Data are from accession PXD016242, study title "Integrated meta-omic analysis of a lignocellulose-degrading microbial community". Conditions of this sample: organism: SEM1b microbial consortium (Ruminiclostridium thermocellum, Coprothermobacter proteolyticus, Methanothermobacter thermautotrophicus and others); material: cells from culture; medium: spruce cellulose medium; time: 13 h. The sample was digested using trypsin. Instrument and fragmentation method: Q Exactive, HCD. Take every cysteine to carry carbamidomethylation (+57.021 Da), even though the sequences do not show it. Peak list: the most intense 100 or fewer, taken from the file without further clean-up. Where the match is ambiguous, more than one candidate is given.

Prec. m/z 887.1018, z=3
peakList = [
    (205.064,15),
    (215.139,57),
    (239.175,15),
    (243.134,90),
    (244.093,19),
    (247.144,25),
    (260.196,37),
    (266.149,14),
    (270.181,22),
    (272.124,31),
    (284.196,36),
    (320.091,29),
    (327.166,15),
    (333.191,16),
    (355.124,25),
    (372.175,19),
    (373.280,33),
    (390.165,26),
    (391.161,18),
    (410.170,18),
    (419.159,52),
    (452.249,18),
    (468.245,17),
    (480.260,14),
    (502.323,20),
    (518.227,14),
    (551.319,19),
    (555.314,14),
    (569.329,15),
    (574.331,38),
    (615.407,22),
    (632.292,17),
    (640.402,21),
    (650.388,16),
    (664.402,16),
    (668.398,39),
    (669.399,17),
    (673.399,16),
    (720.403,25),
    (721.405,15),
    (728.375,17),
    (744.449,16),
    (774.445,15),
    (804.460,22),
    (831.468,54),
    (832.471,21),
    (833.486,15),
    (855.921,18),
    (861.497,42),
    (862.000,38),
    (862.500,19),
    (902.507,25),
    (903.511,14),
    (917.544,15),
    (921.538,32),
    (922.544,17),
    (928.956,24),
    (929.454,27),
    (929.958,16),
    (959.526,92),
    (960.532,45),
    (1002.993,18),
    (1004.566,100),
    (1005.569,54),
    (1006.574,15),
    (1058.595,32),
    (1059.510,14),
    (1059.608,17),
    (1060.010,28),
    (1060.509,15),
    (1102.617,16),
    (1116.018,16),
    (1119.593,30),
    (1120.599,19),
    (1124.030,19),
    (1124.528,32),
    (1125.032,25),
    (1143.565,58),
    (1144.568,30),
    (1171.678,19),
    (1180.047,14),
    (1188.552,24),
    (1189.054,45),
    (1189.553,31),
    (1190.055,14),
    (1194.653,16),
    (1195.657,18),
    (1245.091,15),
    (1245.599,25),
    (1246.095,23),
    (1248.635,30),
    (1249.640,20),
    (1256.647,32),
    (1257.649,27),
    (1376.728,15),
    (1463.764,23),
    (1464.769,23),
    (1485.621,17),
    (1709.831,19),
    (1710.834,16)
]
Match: GILEENFFDMSKEDPYELELLK [confident]
Calculated monoisotopic mass: 2658.2775 Da; Cleavages seen: 16 of 21; From protein: Pyrophosphate--fructose 6-phosphate 1-phosphotransferase (pfp, A3DCA6); Order not shown by the fragments: G1-I2, N6-F7, D9-M10, P15-Y16, L21-K22
Labelled peaks:
mz,ion
260.196,y2
284.196,b3
372.175,internal LEE
373.280,y3
390.165,internal PYE
391.161,internal ENF
410.170,internal FFD
502.323,y4
615.407,y5
632.292,internal PYELE
744.449,y6
928.956,y15++
929.454,y15++ isotope
929.958,y15++ 2nd isotope
1004.566,y8
1005.569,y8 isotope
1006.574,y8 2nd isotope
1059.510,y17++
1060.010,y17++ isotope
1060.509,y17++ 2nd isotope
1119.593,y9
1120.599,y9 isotope
1124.030,y18++
1124.528,y18++ isotope
1125.032,y18++ 2nd isotope
1180.047,y19-NH3++
1188.552,y19++
1189.054,y19++ isotope
1189.553,y19++ 2nd isotope
1190.055,y19++ 3rd isotope
1245.091,y20++
1245.599,y20++ isotope
1246.095,y20++ 2nd isotope
1248.635,y10
1249.640,y10 isotope
1376.728,y11
1463.764,y12
1464.769,y12 isotope
1709.831,y14
1710.834,y14 isotope